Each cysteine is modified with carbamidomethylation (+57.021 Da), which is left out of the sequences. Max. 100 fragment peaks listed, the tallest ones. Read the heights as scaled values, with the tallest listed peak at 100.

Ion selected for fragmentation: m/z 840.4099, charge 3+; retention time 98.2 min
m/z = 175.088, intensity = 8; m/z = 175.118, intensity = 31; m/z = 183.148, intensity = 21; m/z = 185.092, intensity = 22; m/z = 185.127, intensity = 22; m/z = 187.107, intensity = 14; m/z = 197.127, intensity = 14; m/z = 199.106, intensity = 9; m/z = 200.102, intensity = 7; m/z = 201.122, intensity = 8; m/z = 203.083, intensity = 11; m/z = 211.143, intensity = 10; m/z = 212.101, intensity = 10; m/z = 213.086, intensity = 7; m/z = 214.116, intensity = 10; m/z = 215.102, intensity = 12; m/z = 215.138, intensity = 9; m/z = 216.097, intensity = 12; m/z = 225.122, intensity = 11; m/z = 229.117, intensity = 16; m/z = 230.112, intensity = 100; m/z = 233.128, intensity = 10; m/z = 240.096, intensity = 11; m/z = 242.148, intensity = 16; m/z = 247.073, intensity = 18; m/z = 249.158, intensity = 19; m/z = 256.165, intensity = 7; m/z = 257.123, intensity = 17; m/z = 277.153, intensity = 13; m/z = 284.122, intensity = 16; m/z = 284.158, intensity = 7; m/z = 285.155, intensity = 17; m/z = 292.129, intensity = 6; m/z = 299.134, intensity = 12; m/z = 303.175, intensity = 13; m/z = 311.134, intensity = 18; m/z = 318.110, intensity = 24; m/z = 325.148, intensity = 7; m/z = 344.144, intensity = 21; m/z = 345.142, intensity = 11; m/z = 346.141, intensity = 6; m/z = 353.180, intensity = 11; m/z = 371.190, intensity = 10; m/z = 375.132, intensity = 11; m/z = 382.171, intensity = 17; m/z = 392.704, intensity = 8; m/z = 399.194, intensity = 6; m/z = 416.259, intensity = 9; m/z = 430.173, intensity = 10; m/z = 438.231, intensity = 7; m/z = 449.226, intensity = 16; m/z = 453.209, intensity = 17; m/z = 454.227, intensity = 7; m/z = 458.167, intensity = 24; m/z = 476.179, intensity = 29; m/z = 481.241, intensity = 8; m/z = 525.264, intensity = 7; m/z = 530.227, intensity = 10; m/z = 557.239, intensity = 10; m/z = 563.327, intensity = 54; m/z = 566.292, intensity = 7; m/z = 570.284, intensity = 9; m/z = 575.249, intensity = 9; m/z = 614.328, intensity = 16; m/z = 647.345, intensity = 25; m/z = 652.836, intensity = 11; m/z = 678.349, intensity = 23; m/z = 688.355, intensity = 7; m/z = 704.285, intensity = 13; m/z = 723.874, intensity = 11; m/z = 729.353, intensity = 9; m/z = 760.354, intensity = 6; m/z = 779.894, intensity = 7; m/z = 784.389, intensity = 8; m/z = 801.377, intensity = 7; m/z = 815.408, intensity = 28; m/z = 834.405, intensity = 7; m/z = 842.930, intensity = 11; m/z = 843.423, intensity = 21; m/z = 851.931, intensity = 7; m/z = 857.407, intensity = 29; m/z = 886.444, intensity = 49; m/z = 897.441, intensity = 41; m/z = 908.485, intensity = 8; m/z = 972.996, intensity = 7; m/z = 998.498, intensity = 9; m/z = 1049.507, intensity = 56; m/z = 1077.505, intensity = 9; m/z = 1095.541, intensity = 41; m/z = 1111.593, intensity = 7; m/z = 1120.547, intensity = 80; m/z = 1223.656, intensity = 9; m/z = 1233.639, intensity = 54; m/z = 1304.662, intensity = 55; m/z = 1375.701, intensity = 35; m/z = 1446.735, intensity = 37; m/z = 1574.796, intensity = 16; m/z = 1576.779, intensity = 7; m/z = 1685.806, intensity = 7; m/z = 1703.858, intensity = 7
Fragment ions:
230.11: b3
1120.55: y9
1049.51: y8
1304.66: y11
563.33: y4
1233.64: y10
886.44: y7
1446.74: y13
1375.70: y12
175.12: y1
476.18: b5
815.41: y6
458.17: b5-H2O
318.11: internal AMD
678.35: y5
185.13: internal AL
344.14: internal DVE
843.42: y15-NH3++
247.07: internal MD
257.12: internal QQ
242.15: internal IQ
229.12: internal VE
1574.80: y14
187.11: internal DV-CO
303.18: y2
704.29: b7
215.10: internal DV
723.87: y13++
375.13: internal GAMD
353.18: internal EIQ-H2O
652.84: y11++
203.08: internal AM
842.93: y15-H2O++
214.12: internal AAA
557.24: b6-H2O
212.10: b3-H2O
371.19: internal EIQ
416.26: y3
575.25: b6
201.12: internal VE-CO
908.49: y16++
175.09: internal AM-CO
688.36: y12++
1685.81: y15-NH3
851.93: y15++
200.10: internal QA
256.17: internal AAL
834.41: precursor-H2O+++
525.26: y8++
973.00: y17++
346.14: internal MDV
399.19: internal QQAA
Top candidate: TGAMDVEIQQAAALAYAHDFIQR
Confidence: 99%
PTMs: none | Intensity explained: 64% | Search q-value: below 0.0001 | Protein: Lipid A export ATP-binding/permease protein MsbA (msbA, A0A0K2GGG4) | Order not fixed by the main ion series: T1-A3, M4-D5

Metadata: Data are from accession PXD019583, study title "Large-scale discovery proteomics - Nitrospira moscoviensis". Material from Nitrospira moscoviensis was analysed. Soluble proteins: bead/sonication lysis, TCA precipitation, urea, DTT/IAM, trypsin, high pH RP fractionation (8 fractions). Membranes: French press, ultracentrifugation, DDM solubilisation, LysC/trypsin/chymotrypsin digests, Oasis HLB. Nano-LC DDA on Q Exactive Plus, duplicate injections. Experimental condition: run type: fraction series; strain: M-1; genome: NZ_CP011801.1; material: cells; medium: NOB mineral salts medium with nitrite; setting: membrane bioreactor, steady state; extract: soluble protein fraction, high pH reversed-phase fractionated; fraction: high pH fraction 6. The proteins underwent trypsin digestion.